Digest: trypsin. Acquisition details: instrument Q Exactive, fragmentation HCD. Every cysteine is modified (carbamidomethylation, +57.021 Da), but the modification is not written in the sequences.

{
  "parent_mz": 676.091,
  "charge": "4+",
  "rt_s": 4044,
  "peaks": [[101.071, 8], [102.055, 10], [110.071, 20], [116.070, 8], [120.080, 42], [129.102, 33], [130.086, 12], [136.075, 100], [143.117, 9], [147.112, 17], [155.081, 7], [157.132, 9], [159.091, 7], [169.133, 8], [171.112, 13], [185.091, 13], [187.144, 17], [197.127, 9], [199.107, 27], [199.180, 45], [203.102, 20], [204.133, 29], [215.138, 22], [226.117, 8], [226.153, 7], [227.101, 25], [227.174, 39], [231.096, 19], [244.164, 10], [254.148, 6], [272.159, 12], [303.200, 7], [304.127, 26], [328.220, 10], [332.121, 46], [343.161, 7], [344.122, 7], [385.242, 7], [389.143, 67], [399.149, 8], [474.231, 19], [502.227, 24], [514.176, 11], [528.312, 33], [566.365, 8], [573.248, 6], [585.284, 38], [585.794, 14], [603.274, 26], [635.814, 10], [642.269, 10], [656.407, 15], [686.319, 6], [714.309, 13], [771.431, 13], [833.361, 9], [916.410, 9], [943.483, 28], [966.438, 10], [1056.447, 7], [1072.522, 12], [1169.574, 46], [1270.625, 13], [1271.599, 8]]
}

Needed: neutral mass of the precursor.
2700.335 Da, from (m/z − 1.00728) × 4.

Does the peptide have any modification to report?
Yes, cyclisation to pyroglutamate on the N-terminus.

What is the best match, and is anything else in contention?
1. [Gln->pyro-Glu]-QGYGLTETTSAILITPEGDDKPGAVGK [99%]

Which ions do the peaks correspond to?
* 147.11 = y1
* 204.13 = y2
* 303.20 = y3
* 528.31 = y6
* 656.41 = y7
* 771.43 = y8
* 943.48 = y10
* 1072.52 = y11
* 1169.57 = y12
* 1270.63 = y13
* 635.81 = y13(2+)
* 332.12 = b3
* 389.14 = b4
* 502.23 = b5
* 603.27 = b6
* 833.36 = b8
* 129.10 = y1-H2O
* 130.09 = y1-NH3
* 714.31 = b7-H2O
* 304.13 = a3
* 474.23 = a5
* 143.12 = int. GL-CO
* 155.08 = int. PG
* 171.11 = int. GL
* 185.09 = int. TT-H2O
* 187.14 = int. LT-CO
* 197.13 = int. LT-H2O
* 199.11 = int. TP
* 199.18 = int. IL-CO
* 203.10 = int. TT
* 215.14 = int. LT
* 226.12 = int. PGA
* 226.15 = int. KP
* 227.10 = int. PE
* 227.17 = int. IL
* 231.10 = int. TE
* 254.15 = int. GLT-H2O
* 272.16 = int. GLT
* 328.22 = int. LIT
* 385.24 = int. SAIL
* 399.15 = int. PEGD
* 514.18 = int. PEGDD
* 642.27 = int. PEGDDK
* 101.07 = Imm-Q
* 102.06 = Imm-E
* 136.08 = Imm-Y

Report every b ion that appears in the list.
b3, b4, b5, b6 and b8.